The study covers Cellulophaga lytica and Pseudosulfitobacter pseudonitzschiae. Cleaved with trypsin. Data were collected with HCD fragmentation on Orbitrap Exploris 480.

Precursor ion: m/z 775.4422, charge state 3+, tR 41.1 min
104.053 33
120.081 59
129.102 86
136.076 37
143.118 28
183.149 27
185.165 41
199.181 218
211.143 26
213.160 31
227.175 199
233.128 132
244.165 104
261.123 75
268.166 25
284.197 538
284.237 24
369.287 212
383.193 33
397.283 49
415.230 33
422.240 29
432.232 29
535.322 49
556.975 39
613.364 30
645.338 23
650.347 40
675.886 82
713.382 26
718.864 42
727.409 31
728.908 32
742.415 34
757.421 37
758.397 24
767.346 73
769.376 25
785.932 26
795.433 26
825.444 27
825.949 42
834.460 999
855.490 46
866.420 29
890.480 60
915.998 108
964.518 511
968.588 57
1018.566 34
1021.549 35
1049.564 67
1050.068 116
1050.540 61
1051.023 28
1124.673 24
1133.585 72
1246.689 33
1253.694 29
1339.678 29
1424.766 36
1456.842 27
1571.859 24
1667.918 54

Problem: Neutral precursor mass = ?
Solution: The calculation (m/z − 1.00728) × 3 returns 2323.305 Da.

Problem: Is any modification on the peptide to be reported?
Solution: Modifications to report: none.

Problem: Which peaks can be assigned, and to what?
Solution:
  244.165 y2
  415.230 y4
  727.409 y7
  890.480 y8
  1018.566 y9
  1133.585 y10
  1246.689 y11
  728.908 y13^2
  757.421 y14^2
  785.932 y15^2
  1667.918 y16
  834.460 y16^2
  915.998 y17^2
  964.518 y18^2
  1049.564 y20^2
  227.175 b2
  284.197 b3
  397.283 b4
  129.102 y1-H2O
  825.949 y16-NH3^2
  199.181 a2
  369.287 a4
  183.149 int. LP-CO
  211.143 int. LP
  233.128 int. PY-CO
  261.123 int. PY
  268.166 int. GLP
  422.240 int. PGGPL
  535.322 int. PGGPLI
  136.076 imm(Y)
  1050.068 y20^2 isotope

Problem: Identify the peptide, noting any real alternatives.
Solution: ILGLPYPGGPLIDKYAQLGNPK
Assignment confidence: confident

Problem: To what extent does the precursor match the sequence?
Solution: The calculated value is m/z 775.4386, and the resulting error is +4.6 ppm.

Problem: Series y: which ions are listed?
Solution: y2, y4, y7, y8, y9, y10, y11, y13, y14, y15, y16, y17, y18 and y20.

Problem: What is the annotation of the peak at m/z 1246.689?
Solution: Peak at m/z 1246.689, assigned y11: the last 11 residues (IDKYAQLGNPK), charge 1+.